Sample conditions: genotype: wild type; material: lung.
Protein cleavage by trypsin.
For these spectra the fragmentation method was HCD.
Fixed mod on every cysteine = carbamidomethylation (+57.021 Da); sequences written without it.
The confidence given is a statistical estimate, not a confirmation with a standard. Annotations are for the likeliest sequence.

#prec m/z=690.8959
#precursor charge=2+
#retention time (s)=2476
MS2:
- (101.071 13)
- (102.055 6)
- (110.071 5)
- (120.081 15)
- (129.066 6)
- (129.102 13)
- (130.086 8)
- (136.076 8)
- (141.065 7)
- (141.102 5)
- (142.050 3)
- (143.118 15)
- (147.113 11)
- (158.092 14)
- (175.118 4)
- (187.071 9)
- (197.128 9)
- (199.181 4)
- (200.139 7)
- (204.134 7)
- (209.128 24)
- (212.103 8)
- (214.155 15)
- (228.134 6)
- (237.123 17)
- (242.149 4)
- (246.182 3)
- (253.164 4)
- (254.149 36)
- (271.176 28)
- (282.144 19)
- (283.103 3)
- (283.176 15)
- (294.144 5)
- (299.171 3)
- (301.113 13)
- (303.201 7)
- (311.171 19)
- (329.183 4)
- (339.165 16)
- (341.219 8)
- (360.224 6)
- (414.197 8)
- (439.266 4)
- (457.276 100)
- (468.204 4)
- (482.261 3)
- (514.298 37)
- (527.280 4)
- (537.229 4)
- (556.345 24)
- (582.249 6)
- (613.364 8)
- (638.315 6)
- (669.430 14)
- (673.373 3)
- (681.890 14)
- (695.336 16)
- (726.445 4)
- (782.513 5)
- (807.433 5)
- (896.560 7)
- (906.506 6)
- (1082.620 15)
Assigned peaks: none made
Likeliest peptide: unassigned